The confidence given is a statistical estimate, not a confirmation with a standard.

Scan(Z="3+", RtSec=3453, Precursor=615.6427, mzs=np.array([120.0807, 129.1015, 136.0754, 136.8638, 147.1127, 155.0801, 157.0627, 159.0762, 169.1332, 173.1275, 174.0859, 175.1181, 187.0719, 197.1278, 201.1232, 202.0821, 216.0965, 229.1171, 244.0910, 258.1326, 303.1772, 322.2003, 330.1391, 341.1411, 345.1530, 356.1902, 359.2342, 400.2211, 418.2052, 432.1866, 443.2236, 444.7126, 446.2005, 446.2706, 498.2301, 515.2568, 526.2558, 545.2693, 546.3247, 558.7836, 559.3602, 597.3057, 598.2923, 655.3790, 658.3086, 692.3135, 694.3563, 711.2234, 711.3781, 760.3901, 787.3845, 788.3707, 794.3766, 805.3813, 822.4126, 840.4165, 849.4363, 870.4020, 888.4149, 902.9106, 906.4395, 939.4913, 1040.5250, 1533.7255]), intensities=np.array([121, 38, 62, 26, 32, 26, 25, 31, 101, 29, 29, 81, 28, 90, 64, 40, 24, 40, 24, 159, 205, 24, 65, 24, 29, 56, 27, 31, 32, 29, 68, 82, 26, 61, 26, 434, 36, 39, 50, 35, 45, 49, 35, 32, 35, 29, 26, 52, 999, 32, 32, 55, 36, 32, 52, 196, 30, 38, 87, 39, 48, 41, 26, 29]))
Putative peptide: NSQLTGGFTVEPVPDGAR
Chance of being right: 0.99
Modified residues: none | Molecular formula: C79H125N23O28 | Calculated mass: 1843.9064 Da | Explained intensity: 75% | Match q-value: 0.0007 | Protein's organism: Rattus norvegicus | Precursor neutral mass: 1843.906 Da
Peak annotations: F immonium (120.08), TG internal (159.08), PV-CO internal (169.13), TV-CO internal (173.13), a(2)+ (174.09), y(1)+ (175.12), PV internal (197.13), TV internal (201.12), b(2)+ (202.08), SQ internal (216.10), VE internal (229.12), DGA internal (244.09), y(5)++ (258.13), y(3)+ (303.18), b(3)+ (330.14), y(7)++ (356.19), QLTG internal (400.22), y(4)+ (418.21), b(4)+ (443.22), y(5)-NH3+ (498.23), y(5)+ (515.26), b(5)-H2O+ (526.26), y(6)-NH3+ (597.31), b(7)+ (658.31), y(7)-NH3+ (694.36), y(7)+ (711.38), b(8)+ (805.38), y(16)++ (822.41), y(8)+ (840.42), b(9)-H2O+ (888.41), b(9)+ (906.44), y(9)+ (939.49), y(10)+ (1040.53)

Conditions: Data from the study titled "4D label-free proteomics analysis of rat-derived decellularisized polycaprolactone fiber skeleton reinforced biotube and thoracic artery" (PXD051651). Sample: Rattus norvegicus. Decellularized scaffolds trypsin-digested; peptides separated on EASY-nLC 1000 nano-UHPLC, NSI ionization, analysed label-free (4D) on Orbitrap Exploris 480. Experimental condition: material: decellularized polycaprolactone fiber reinforced biotube. Digestion was done with trypsin. The data were collected using HCD fragmentation.